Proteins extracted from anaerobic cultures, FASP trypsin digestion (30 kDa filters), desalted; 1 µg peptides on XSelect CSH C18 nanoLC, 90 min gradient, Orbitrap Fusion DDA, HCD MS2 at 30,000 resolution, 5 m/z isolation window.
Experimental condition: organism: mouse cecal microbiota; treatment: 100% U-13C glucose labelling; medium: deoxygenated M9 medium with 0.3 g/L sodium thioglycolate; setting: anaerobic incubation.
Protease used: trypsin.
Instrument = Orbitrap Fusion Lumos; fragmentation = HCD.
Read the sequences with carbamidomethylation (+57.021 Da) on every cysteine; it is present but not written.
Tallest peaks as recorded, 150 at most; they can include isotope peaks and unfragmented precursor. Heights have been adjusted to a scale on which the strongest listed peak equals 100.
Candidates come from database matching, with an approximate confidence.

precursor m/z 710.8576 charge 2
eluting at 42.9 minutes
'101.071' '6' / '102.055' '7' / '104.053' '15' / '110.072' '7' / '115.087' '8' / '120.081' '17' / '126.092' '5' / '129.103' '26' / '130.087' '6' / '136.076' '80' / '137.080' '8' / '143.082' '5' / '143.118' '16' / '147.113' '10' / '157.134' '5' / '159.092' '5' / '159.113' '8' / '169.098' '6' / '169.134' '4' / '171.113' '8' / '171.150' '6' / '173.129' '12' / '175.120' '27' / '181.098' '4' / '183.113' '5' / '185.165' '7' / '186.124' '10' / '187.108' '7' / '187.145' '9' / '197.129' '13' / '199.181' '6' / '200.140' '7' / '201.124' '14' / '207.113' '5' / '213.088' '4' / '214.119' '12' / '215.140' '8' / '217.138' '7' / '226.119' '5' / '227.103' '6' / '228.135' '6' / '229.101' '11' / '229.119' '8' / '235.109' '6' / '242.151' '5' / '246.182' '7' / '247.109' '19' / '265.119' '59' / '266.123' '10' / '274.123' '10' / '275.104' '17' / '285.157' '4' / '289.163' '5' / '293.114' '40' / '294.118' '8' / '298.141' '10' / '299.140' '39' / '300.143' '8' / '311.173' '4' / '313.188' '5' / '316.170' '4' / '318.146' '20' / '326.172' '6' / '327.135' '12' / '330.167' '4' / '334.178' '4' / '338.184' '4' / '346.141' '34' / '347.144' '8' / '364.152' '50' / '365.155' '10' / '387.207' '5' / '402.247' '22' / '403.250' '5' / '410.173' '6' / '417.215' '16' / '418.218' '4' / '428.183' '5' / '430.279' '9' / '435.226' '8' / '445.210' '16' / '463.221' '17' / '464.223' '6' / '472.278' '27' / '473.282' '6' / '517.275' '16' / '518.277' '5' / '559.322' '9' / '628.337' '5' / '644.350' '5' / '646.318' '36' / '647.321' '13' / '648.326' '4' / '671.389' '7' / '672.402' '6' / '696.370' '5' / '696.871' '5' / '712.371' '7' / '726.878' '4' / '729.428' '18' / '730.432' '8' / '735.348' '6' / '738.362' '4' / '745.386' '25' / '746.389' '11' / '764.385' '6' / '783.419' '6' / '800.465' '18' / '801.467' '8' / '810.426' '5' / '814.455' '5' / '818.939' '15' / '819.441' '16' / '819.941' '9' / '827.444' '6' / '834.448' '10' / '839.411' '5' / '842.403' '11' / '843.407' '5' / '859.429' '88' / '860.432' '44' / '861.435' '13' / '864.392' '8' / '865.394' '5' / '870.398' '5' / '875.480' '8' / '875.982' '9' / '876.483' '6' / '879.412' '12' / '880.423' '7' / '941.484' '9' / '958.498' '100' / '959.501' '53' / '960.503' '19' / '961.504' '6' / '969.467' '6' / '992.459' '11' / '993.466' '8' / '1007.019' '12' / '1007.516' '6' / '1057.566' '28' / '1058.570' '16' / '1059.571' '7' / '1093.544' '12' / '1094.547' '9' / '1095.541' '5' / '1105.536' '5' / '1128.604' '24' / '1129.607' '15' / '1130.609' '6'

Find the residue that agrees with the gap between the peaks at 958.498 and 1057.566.
That is a gap of 99.068, so it matches valine (V) (residue mass 99.068).

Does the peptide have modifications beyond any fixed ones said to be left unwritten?
No, nothing to report.

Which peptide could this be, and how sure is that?
EYAVVNVEDLNR, 99%

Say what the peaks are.
102.055: a1, 136.076: immonium Y, 137.080: immonium Y M+1, 143.118: int(AV-CO), 171.113: int(AV), 175.120: y1, 186.124: int(VN-CO), 200.140: int(LN-CO), 201.124: int(VE-CO), 207.113: int(YA-CO), 214.119: int(VN), 228.135: int(LN), 229.119: int(VE), 235.109: int(YA), 265.119: a2, 266.123: a2 M+1, 275.104: b2-H2O, 289.163: y2, 293.114: b2, 294.118: b2 M+1, 313.188: int(VVN), 334.178: int(YAV), 346.141: b3-H2O, 347.144: b3-H2O M+1, 364.152: b3, 365.155: b3 M+1, 402.247: y3, 403.250: y3 M+1, 435.226: a4, 445.210: b4-H2O, 463.221: b4, 464.223: b4 M+1, 517.275: y4, 518.277: y4 M+1, 646.318: y5, 647.321: y5 M+1, 648.326: y5 M+2, 745.386: y6, 746.389: y6 M+1, 842.403: y7-NH3, 843.407: y7-NH3 M+1, 859.429: y7, 860.432: y7 M+1, 861.435: y7 M+2, 958.498: y8, 959.501: y8 M+1, 960.503: y8 M+2, 961.504: y8 M+3, 1057.566: y9, 1058.570: y9 M+1, 1059.571: y9 M+2, 1128.604: y10, 1129.607: y10 M+1, 1130.609: y10 M+2